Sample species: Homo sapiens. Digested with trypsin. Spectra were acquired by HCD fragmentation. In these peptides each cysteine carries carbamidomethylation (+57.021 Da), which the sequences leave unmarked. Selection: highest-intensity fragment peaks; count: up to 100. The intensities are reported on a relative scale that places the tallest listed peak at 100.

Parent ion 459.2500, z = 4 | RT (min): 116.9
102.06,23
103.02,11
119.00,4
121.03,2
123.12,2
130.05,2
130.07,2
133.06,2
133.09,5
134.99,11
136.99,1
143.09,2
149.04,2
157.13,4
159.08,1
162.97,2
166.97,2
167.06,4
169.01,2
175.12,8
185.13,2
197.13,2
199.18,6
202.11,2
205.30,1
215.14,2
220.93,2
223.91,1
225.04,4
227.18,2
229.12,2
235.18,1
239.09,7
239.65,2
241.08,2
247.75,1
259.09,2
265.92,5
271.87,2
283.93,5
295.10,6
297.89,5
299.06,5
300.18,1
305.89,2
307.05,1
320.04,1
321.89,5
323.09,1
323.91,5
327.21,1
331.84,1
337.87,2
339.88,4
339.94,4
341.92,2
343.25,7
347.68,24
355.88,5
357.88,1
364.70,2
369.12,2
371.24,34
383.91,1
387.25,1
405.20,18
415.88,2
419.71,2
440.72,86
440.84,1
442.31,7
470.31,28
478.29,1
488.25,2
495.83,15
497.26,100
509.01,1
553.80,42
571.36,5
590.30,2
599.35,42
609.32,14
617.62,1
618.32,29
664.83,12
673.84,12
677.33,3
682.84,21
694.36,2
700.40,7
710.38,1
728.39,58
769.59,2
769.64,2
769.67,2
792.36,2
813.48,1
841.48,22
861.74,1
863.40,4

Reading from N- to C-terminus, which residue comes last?
Residue: arginine (R).

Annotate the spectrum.
y1 +R (175.12) | y3 +FR (478.29) | y3++ (239.65) | y5 +SE (694.36) | y5++ (347.68) | y6++ +D (405.20) | y7++ +A (440.72) | y8++ +L (497.26) | y8+++ (331.84) | y9++ +L (553.80) | y10++ +E (618.32) | y11++ +E (682.84) | b3 +RTI (371.24) | b4 +V (470.31) | b5 +E (599.35) | b5++ (300.18) | b6 +E (728.39) | b6++ (364.70) | b7 +L (841.48) | y4-NH3 (590.30) | y5-NH3 (677.33) | y6-NH3 (792.36) | y7-NH3 (863.40) | y8-H2O++ (488.25) | y10-H2O++ (609.32) | y11-H2O++ (673.84) | b6-H2O (710.38) | a3 (343.25) | a4 (442.31) | a5 (571.36) | a6 (700.40) | a7 (813.48) | internal-LA-CO (157.13) | internal-LA (185.13) | internal-TI-H2O (197.13) | internal-LL-CO (199.18) | internal-TI (215.14) | internal-LL (227.18) | internal-VE (229.12) | internal-EE-H2O (241.08) | internal-EE (259.09) | E immonium (102.06)

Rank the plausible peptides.
  RTIVEELLADSEFRR, probability 0.99

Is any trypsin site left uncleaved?
Total missed: 2 (after R1 and R14).

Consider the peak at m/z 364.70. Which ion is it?
Identity of m/z 364.70: b6++ - the first 6 residues (RTIVEE), charge 2+.

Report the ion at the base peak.
The peak at m/z 497.26 is y8++: the last 8 residues (LADSEFRR), charge 2+.